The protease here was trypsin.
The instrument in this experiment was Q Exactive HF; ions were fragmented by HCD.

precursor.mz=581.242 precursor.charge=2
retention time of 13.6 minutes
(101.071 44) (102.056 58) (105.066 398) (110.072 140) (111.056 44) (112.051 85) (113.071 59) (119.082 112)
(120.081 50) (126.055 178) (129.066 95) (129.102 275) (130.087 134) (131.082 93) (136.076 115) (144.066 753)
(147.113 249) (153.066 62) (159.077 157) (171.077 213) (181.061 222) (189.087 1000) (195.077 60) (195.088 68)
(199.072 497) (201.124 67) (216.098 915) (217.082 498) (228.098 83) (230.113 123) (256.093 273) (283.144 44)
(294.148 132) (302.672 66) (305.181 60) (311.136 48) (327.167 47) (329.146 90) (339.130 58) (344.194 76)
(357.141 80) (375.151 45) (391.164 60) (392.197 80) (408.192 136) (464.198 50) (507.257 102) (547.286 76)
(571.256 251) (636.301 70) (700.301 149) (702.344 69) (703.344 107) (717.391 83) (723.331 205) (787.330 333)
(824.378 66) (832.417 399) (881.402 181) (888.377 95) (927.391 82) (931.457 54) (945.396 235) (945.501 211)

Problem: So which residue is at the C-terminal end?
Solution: Lysine, written K.

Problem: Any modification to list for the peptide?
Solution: Yes. Modification(s): oxidation on M9.

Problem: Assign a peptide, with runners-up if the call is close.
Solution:
* DTGTSEYNM(+15.99)K, 99%

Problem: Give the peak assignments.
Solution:
147.113: y1 +K
294.148: y2 +M(+15.99)
408.192: y3 +N
571.256: y4 +Y
700.301: y5 +E
787.330: y6 +S
888.377: y7 +T
945.396: y8 +G
217.082: b2 +DT
375.151: b4 +GT
129.102: y1-H2O
130.087: y1-NH3
344.194: y3-CH4SO
391.164: y3-NH3
507.257: y4-CH4SO
636.301: y5-CH4SO
723.331: y6-CH4SO
824.378: y7-CH4SO
881.402: y8-CH4SO
927.391: y8-H2O
464.198: y8-H2O++
199.072: b2-H2O
256.093: b3-H2O
357.141: b4-H2O
189.087: a2
131.082: internal-TG-CO
159.077: internal-TG
102.056: imm(E)
136.076: imm(Y)